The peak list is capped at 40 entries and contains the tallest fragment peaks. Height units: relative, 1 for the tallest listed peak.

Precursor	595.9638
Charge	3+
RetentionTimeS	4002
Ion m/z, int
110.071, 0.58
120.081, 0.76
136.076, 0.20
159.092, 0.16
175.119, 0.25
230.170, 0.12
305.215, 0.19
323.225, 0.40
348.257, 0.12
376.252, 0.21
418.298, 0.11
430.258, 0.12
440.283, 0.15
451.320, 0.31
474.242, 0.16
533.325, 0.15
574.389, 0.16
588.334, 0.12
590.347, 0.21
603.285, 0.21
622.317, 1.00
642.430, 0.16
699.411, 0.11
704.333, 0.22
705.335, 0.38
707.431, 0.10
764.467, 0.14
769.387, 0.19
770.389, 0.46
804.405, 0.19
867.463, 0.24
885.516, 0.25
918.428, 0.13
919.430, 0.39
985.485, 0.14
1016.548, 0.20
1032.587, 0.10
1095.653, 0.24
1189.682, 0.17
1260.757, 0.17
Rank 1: [TMTpro]-AMDFVDVTENNAR
Posterior probability: 0.99
Modified residues: a TMTpro tag on the N-terminus | Elemental formula: C69[13C]7H121N19[15N]2O26S | Precursor mass error: +0.4 ppm | Bonds covered: 8 of 12 | Protein match: Glutamine amidotransferase-like class 1 domain-containing protein 1 (Gatd1, M0R4Z8) | Protein's organism: Rattus norvegicus | Residues the ladder does not order: M2-D3, D6-V7, N10-A12
Fragment ions:
175.119	y(1)
474.242	y(4)
603.285	y(5)
704.333	y(6)
918.428	y(8)
376.252	b(1)
622.317	b(3)
769.387	b(4)
348.257	a(1)
120.081	immonium F
305.215	intact tag

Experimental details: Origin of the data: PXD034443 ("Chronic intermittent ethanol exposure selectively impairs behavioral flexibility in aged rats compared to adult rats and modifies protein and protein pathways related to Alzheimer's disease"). The sample comes from Rattus norvegicus. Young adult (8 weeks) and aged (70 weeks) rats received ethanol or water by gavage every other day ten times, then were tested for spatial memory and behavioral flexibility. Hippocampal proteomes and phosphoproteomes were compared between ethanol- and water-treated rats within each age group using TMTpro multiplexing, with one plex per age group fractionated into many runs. The protease here was trypsin. Mass spectrometer: Q Exactive HF.